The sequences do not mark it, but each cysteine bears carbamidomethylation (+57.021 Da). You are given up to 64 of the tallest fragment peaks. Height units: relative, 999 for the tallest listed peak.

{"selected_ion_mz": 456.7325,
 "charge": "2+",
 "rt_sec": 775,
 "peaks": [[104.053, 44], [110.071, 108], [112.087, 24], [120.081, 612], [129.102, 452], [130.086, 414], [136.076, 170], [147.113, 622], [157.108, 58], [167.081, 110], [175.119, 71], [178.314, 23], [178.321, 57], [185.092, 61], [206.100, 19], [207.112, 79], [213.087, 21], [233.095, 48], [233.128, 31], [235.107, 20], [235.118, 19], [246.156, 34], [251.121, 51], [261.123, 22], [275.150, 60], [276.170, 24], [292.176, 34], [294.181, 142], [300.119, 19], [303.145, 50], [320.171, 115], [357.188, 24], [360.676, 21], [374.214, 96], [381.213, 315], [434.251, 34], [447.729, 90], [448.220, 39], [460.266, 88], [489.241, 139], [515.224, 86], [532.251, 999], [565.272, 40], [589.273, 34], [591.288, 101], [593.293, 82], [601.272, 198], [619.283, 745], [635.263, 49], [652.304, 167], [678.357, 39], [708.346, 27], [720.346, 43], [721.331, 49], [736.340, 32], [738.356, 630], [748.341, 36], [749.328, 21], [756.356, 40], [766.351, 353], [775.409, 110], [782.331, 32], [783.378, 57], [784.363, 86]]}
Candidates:
1. RYPDSFK (firm, 99%)
Modifications: none | Chemical formula: C42H61N11O12 | Bonds covered: 5 of 6 | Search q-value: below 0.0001 | Precursor neutral mass: 911.450 Da
Peaks accounted for: b4 (532.251), b5 (619.283), a6 (738.356), y1 (147.113), imm F (120.081), y1-H2O (129.102), y1-NH3 (130.086), b6 (766.351), y3 (381.213), b5-H2O (601.272), imm Y (136.076), y2 (294.181), b2 (320.171), a5 (591.288), parent-H2O(2+) (447.729), b4-NH3 (515.224), y5 (593.293), int SF-CO (207.112), int PD-CO (185.092), b2-NH3 (303.145), y6 (756.356), parent-NH3(2+) (448.220), b6-H2O (748.341), a2 (292.176), int YP-CO (233.128), imm R-NH3 (112.087), y2-H2O (276.170), int YP (261.123), int PD (213.087), b6-NH3 (749.328), int SF (235.107), int PDS (300.119)

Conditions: The sample: organism: Homo sapiens; method: Orbitrap Fusion Lumos, trypsin digest, EThcD. The digestion used trypsin. Fragmentation | HCD.